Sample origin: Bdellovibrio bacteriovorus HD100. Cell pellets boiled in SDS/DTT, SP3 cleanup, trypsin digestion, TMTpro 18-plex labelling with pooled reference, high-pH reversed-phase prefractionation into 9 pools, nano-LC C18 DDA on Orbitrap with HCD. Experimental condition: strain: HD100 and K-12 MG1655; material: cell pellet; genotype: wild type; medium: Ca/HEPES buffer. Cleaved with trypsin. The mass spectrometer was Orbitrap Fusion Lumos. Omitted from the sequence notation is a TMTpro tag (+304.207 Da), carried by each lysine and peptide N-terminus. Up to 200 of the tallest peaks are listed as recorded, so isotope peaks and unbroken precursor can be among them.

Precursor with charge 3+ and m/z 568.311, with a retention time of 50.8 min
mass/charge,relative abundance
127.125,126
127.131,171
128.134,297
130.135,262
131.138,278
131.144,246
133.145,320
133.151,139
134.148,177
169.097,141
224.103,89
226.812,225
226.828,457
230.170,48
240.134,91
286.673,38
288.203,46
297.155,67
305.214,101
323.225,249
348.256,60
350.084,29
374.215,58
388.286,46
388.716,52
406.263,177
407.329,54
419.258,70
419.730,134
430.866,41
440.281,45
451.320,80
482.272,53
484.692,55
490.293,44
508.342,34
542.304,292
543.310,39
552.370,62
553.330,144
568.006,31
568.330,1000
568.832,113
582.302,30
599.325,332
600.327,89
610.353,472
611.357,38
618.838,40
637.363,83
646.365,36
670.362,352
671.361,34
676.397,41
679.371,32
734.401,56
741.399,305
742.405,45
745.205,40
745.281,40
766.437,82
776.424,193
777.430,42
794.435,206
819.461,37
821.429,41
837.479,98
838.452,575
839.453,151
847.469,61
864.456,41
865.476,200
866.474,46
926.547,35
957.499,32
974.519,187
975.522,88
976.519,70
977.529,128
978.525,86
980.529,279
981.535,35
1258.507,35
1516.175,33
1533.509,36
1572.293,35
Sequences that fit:
- TFGPSAPAAGPAAAGR	almost certain, 99%
PTMs: only the fixed ones
Backbone bonds with an ion: 10 of 15
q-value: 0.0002
Protein: Translation initiation factor IF-2 (infB, Q6MMS6)
Protein positions: 322-337
Organism: Bdellovibrio bacteriovorus
Neutral mass: 1701.911 Da
Residues whose order the peaks leave open: P4-S5, P11-A12, A13-R16
Identified fragments: 838.452 -> y10, 610.353 -> b3, 670.362 -> y8, 599.325 -> y7, 133.145 -> reporter ion, 741.399 -> y9, 128.134 -> reporter ion, 542.304 -> y6, 131.138 -> reporter ion, 130.135 -> reporter ion, 131.144 -> reporter ion, 794.435 -> b5, 865.476 -> b6, 776.424 -> b5-H2O, 406.263 -> b1, 134.148 -> reporter ion, 127.131 -> reporter ion, 839.453 -> y10 13C, 553.330 -> b2, 169.097 -> internal-AP, 133.151 -> reporter ion, 419.730 -> y10 2+, 127.125 -> reporter ion, 305.214 -> intact tag, 837.479 -> a6, 240.134 -> internal-APA, 600.327 -> y7 13C, 766.437 -> a5, 297.155 -> internal-PAAG, 847.469 -> b6-H2O, 374.215 -> y4, 866.474 -> b6 13C, 742.405 -> y9 13C, 777.430 -> b5-H2O 13C, 821.429 -> y10-NH3, 543.310 -> y6 13C, 611.357 -> b3 13C, 671.361 -> y8 13C, 582.302 -> y7-NH3